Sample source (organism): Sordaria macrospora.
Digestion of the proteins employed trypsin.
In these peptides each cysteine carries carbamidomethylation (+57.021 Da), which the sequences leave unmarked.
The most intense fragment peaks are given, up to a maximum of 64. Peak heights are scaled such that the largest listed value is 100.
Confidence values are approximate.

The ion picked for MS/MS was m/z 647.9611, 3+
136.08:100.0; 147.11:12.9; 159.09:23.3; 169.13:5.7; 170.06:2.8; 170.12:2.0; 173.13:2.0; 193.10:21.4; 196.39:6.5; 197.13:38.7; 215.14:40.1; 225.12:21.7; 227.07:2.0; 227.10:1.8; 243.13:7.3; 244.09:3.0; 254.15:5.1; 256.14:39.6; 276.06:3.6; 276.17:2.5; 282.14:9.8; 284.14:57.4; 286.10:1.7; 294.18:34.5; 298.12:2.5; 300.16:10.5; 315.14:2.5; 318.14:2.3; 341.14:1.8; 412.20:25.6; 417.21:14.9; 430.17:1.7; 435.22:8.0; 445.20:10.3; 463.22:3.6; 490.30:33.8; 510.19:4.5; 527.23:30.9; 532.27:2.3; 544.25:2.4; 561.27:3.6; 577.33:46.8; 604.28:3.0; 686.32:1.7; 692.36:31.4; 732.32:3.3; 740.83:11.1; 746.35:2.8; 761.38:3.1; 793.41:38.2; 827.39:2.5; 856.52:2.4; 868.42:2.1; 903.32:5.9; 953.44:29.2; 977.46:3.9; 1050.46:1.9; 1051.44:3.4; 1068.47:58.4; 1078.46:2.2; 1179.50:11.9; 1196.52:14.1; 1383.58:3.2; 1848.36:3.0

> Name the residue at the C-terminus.
Residue: lysine (K).

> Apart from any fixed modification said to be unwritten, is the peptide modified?
No, none.

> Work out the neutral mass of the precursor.
M = (m/z − 1.00728) × 3 = 1940.861 Da.

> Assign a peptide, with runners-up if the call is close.
EIGYPWQDCTDSPVFK
Confidence: secure
Next best: none found

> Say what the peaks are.
136.08	imm(Y)
147.11	y1
159.09	imm(W)
197.13	y3^2
215.14	a2
225.12	b2-H2O
243.13	b2
244.09	QD internal
256.14	PW-CO internal
276.06	DC internal
276.17	y2-H2O
282.14	b3-H2O
284.14	PW internal
294.18	y2
300.16	b3
315.14	WQ internal
318.14	GYP internal
412.20	PWQ internal
430.17	WQD internal
435.22	a4
445.20	b4-H2O
463.22	b4
490.30	y4
527.23	PWQD internal
577.33	y5
692.36	y6
746.35	b6
793.41	y7
953.44	y8
1050.46	y9-H2O
1051.44	y9-NH3
1068.47	y9
1179.50	y10-NH3
1196.52	y10
Probably mixed in: IWLDPNEVSEISNANSR, 3+, precursor 648.65. Ions: y5 561.27, y7 761.38, b7 868.42, y9 977.46